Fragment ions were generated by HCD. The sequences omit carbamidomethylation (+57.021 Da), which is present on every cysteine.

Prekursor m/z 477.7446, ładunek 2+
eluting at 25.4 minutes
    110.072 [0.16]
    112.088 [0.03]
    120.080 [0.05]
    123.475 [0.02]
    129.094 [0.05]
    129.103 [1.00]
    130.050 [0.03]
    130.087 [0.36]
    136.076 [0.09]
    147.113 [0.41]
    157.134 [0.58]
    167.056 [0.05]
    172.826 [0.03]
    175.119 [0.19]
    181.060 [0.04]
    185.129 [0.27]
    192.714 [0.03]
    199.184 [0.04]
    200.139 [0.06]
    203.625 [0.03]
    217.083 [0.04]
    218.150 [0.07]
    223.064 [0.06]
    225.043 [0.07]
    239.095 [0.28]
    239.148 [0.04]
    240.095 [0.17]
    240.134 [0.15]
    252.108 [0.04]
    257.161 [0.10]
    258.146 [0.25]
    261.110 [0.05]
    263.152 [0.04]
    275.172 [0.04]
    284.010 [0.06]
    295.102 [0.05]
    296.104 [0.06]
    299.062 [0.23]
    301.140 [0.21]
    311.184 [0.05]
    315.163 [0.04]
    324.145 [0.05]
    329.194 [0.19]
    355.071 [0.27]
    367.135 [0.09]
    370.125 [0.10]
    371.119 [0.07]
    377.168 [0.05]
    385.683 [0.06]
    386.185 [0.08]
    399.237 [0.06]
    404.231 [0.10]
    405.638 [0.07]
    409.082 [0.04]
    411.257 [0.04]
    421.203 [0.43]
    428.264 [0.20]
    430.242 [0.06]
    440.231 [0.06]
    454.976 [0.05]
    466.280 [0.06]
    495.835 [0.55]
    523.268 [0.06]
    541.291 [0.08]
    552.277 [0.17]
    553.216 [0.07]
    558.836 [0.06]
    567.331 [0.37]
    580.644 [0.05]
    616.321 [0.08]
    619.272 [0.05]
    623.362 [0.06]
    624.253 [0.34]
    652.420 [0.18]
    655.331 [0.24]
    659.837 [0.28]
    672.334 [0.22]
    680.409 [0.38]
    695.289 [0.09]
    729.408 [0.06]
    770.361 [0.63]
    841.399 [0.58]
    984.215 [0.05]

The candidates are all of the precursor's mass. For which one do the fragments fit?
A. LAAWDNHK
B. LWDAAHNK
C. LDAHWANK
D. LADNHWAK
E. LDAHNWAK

D, sequence LADNHWAK. Totals of matched b and y ions: 6 for A, 3 for B, 4 for C, 10 for D and 6 for E.

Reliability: 99%
Explained peaks:
mz,ion
147.113,y1
218.150,y2
404.231,y3
541.291,y4
655.331,y5
770.361,y6
385.683,y6²⁺
841.399,y7
421.203,y7²⁺
185.129,b2
129.103,y1-H2O
130.087,y1-NH3
200.139,y2-H2O
377.168,y6-NH3²⁺
157.134,a2
367.135,int DNH
553.216,int DNHW
110.072,imm. H